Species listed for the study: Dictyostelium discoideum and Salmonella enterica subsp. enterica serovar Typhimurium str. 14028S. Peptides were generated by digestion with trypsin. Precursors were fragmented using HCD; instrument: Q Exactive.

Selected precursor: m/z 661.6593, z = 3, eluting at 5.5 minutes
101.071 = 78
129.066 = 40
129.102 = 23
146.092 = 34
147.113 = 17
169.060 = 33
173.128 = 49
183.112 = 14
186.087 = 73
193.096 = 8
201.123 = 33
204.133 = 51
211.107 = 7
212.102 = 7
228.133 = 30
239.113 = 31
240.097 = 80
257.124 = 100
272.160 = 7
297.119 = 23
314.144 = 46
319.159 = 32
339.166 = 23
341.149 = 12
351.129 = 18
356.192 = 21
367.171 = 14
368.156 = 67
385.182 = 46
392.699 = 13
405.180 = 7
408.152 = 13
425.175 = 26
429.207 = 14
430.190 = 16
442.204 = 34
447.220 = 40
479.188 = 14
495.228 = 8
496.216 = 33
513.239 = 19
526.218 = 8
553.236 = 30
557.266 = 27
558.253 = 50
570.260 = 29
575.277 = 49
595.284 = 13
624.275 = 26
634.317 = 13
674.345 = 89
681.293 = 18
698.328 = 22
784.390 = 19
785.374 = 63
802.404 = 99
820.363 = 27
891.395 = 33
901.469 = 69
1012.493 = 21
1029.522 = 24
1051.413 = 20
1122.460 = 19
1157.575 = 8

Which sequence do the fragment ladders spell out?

The neutral mass is 1981.956 Da for the 3+ precursor at m/z 661.6593.

y ladder (C-terminus first), start = water + proton (19.018):
y1 147.113: +128.095 = K
y2 204.133: +57.020 = G
y3 319.159: +115.026 = D
y4 447.220: +128.061 = Q
y5 575.277: +128.057 = Q
y6 674.345: +99.068 = V
y7 802.404: +128.059 = Q
y8 901.469: +99.065 = V
y9 1029.522: +128.053 = Q
y10 1157.575: +128.053 = Q
From the last y ion to the whole peptide (MH+): 825.39 = an open gap

b series | from N-terminus | start H+ (1.007):
b2 186.087: +185.080 = a gap that could be A + N, or G + Q
b3 314.144: +128.057 = Q
b4 442.204: +128.060 = Q
b5 570.260: +128.056 = Q
b6 698.328: +128.068 = Q

Across the two ladders, b 698.328 to the complement of y 1157.575: 128.07 = Q

What the steps support is (185.080 Da)QQQQQQQVQVQQDGK; they leave the rest open.

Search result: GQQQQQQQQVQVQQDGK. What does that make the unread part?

185.080: GQ, 185.080 by calculation
Whole peptide: calculated 1981.957 Da, measured 1981.956.

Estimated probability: 0.99
Labelled peaks: 101.071 = Imm-Q, 129.102 = y1-18, 147.113 = y1, 169.060 = b2-17, 186.087 = b2, 204.133 = y2, 228.133 = internal-QV, 257.124 = internal-QQ, 297.119 = b3-17, 314.144 = b3, 319.159 = y3, 356.192 = internal-QQV, 385.182 = internal-QQQ, 392.699 = y7-18^2+, 425.175 = b4-17, 429.207 = y4-18, 430.190 = y4-17, 442.204 = b4, 447.220 = y4, 513.239 = internal-QQQQ, 553.236 = b5-17, 557.266 = y5-18, 558.253 = y5-17, 570.260 = b5, 575.277 = y5, 634.317 = y11-18^2+, 674.345 = y6, 681.293 = b6-17, 698.328 = b6, 784.390 = y7-18, 785.374 = y7-17, 802.404 = y7, 901.469 = y8, 1012.493 = y9-17, 1029.522 = y9, 1157.575 = y10